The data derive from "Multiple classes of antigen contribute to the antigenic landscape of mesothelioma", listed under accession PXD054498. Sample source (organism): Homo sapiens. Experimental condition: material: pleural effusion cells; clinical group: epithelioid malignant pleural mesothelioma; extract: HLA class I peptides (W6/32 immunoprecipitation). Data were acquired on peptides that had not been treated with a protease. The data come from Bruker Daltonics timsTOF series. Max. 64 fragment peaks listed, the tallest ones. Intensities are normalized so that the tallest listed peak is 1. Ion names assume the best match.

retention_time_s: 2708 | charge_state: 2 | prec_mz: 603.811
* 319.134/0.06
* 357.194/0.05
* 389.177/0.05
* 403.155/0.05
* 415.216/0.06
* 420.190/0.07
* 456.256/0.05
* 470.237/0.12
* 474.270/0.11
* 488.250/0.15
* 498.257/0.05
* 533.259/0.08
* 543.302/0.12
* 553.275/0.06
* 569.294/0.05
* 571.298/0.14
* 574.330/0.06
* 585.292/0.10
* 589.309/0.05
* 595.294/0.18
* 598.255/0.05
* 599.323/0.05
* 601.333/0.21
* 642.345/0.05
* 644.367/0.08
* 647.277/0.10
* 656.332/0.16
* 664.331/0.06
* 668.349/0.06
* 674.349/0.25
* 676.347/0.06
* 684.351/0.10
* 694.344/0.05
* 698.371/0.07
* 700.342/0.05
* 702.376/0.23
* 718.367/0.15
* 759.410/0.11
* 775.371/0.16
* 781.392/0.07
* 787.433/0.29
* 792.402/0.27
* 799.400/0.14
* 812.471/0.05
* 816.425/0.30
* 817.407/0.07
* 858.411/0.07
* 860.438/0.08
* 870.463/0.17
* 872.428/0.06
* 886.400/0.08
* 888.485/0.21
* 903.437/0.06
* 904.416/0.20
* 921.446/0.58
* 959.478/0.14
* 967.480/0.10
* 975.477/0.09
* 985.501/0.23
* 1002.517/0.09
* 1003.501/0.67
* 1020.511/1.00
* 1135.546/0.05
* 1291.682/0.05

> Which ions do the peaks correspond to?
y2 = 319.13 | y3 = 420.19 | y4 = 533.26 | y6 = 792.40 | y7 = 921.45 | y8 = 1020.51 | b4 = 415.22 | b5 = 543.30 | b6 = 674.35 | b7 = 787.43 | b8 = 888.49 | b9 = 1002.52 | y3-NH3 = 403.16 | y5-NH3 = 647.28 | y6-NH3 = 775.37 | y7-H2O = 903.44 | y7-NH3 = 904.42 | y8-NH3 = 1003.50 | b6-H2O = 656.33 | b8-H2O = 870.46 | b9-NH3 = 985.50 | precursor-NH3^2 = 595.29 | internal EKM = 389.18 | internal KMLT = 474.27 | internal VEKM = 488.25

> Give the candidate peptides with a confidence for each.
* SVVEKMLTNW [almost certain, 99%]

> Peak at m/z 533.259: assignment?
The annotation at m/z 533.259 is y4, which stands for the last 4 residues (LTNW), charge 1+.

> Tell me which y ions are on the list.
y2, y3, y4, y6, y7 and y8.